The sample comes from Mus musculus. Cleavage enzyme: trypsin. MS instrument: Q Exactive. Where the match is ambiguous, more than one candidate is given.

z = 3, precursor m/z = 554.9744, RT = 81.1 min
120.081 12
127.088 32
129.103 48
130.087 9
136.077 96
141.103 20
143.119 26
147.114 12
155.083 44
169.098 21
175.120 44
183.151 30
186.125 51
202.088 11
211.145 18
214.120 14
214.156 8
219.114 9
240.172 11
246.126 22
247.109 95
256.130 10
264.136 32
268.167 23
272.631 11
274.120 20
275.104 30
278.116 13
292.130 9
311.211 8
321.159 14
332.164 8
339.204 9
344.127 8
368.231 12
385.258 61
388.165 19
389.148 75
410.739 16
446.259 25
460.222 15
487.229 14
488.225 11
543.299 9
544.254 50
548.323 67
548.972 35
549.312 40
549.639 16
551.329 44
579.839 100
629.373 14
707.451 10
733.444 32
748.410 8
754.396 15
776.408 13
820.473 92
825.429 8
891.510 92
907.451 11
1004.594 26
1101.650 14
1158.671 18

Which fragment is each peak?
175.120 → y1
385.258 → y3
548.323 → y4
733.444 → y5
820.473 → y6
410.739 → y6^2+
891.510 → y7
446.259 → y7^2+
1004.594 → y8
1101.650 → y9
551.329 → y9^2+
1158.671 → y10
579.839 → y10^2+
629.373 → y11^2+
292.130 → b2
368.231 → y3-NH3
274.120 → b2-H2O
275.104 → b2-NH3
388.165 → b3-H2O
389.148 → b3-NH3
487.229 → b4-H2O
544.254 → b5-H2O
754.396 → b7-H2O
825.429 → b8-H2O
264.136 → a2
548.972 → prec-H2O^3+
127.088 → int. GP-CO
155.083 → int. GP
183.151 → int. PL-CO
186.125 → int. NV-CO
211.145 → int. PL
214.120 → int. NV
268.167 → int. GPL
278.116 → int. YN
339.204 → int. GPLA
136.077 → imm(Y)

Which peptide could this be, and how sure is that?
QYNVGPLASK[Carbamidomethyl]YPLR
Posterior probability: 0.90

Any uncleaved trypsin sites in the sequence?
No missed cleavages.

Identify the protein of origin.
Fibronectin (Fn1, P11276), residues 1040 to 1053.

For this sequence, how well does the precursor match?
The calculated m/z equals 554.9703; accordingly, the error equals +7.5 ppm.